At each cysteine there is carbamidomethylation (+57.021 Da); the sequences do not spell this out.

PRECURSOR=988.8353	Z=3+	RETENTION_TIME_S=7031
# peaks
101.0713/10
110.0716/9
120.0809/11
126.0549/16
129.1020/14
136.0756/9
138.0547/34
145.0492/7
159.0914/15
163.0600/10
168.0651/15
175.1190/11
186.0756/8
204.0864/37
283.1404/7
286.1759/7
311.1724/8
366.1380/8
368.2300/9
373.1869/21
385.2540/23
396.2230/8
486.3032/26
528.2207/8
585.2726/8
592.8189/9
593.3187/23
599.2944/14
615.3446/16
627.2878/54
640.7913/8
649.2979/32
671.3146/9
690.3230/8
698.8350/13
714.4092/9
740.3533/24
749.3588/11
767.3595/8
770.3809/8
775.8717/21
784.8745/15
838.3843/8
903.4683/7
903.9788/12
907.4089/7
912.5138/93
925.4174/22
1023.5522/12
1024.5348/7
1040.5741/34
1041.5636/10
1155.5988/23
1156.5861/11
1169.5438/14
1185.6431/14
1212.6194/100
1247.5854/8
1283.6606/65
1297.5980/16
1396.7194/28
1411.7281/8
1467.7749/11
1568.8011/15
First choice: FGGEHVPNSPFQVTALAGDQPTVQ[Deamidated]TPLR, probability 0.99
Calculated mass: 2963.4777 Da
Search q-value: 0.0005
Observed mass: 2963.484 Da
What each peak is: 101.0713: imm. Q | 110.0716: imm. H | 120.0809: imm. F | 175.1190: y1 | 286.1759: int TAL | 311.1724: int VPN | 368.2300: y3-17 | 373.1869: int PFQ | 385.2540: y3 | 486.3032: y4 | 528.2207: b5 | 585.2726: b11(2+) | 599.2944: a6 | 615.3446: y5 | 627.2878: b6 | 640.7913: b12-17(2+) | 649.2979: b12(2+) | 671.3146: int PNSPFQ | 690.3230: b13-17(2+) | 698.8350: b13(2+) | 714.4092: y6 | 740.3533: b14-18(2+) | 749.3588: b14(2+) | 775.8717: b15-18(2+) | 784.8745: b15(2+) | 838.3843: b8 | 907.4089: b9-18 | 912.5138: y8 | 925.4174: b9 | 1023.5522: y9-17 | 1040.5741: y9 | 1155.5988: y10 | 1169.5438: b11 | 1212.6194: y11 | 1283.6606: y12 | 1297.5980: b12 | 1467.7749: y14

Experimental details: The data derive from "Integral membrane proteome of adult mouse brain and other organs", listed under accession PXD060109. The specimen is from Mus musculus. Experimental condition: genotype: wild type; material: bladder; extract: integral membrane fraction (carbonate-extracted); time: adult. Enzyme: trypsin.